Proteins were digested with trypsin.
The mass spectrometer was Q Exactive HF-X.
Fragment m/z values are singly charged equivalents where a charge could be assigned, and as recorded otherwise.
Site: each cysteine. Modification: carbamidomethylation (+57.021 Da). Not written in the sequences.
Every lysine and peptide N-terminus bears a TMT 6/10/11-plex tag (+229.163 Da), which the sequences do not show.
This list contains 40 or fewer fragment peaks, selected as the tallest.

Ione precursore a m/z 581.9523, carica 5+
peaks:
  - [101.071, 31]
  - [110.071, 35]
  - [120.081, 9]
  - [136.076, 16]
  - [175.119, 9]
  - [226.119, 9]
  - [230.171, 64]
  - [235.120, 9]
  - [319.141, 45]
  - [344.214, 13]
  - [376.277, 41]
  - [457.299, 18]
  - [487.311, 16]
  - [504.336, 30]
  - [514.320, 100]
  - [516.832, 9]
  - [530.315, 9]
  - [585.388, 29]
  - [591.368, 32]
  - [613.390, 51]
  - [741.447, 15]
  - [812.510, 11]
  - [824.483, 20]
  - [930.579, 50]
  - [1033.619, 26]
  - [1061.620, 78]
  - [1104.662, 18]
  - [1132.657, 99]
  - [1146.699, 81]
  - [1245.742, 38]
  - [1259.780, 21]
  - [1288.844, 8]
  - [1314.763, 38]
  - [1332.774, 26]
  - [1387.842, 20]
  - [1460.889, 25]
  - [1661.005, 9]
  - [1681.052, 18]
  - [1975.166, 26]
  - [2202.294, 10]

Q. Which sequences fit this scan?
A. AKSQGMALSLGDKINLSQK
Confidence in the match: 0.99

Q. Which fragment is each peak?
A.
mz,ion
101.071,Imm-Q
230.171,whole tag
344.214,y_4-NH3²⁺
376.277,y_1
487.311,y_2-NH3
504.336,y_2
530.315,internal GDK
591.368,y_3
930.579,b_5
1033.619,a_6
1061.620,b_6
1104.662,a_7
1132.657,b_7
1245.742,b_8
1288.844,y_7
1314.763,b_9-H2O
1332.774,b_9
1460.889,y_9
1661.005,y_11
1975.166,b_13
2202.294,b_15

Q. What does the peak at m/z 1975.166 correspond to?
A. Peak m/z 1975.166 -> b_13: the first 13 residues (AKSQGMALSLGDK), charge 1+.

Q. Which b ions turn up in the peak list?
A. b5, b6, b7, b8, b9, b13 and b15.

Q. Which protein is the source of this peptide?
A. Coatomer subunit beta (COPB1, P53618), residues 931 to 949.

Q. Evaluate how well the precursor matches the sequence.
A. The m/z should be 581.9521 in theory, so the error is +0.3 ppm.